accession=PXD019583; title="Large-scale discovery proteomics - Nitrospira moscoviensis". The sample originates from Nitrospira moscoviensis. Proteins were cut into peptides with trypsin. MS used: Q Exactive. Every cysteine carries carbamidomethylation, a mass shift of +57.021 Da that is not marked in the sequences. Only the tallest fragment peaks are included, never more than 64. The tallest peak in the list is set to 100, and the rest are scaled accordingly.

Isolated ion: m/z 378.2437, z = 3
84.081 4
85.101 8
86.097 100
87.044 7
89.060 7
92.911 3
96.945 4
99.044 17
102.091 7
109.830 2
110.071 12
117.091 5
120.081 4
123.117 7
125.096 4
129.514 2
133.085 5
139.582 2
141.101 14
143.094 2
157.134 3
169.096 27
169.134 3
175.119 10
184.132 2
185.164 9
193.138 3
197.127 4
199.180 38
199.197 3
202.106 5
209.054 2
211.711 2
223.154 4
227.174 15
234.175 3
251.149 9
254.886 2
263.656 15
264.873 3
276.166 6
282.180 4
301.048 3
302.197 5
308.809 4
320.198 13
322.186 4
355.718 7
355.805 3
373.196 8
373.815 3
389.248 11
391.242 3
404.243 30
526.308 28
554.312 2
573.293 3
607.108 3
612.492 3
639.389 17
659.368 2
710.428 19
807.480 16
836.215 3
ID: LLVPALHITR, probability 0.99
Calculated monoisotopic mass: 1131.7128 Da; Mass error: -3.1 ppm; Share of listed intensity explained: 70%; Cleavages seen: 8 of 9; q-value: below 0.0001; Neutral mass: 1131.709 Da
Ions assigned: 86.097 [immonium L/I]; 110.071 [immonium H]; 141.101 [internal PA-CO]; 169.096 [internal PA]; 169.134 [internal VP-CO]; 175.119 [y1]; 197.127 [internal VP]; 199.180 [a2]; 223.154 [internal LH-CO]; 227.174 [b2]; 251.149 [internal LH]; 263.656 [y4 2+]; 276.166 [y2]; 282.180 [internal PAL]; 320.198 [y5 2+]; 322.186 [internal ALH]; 355.718 [y6 2+]; 389.248 [y3]; 404.243 [y7 2+]; 526.308 [y4]; 639.389 [y5]; 710.428 [y6]; 807.480 [y7]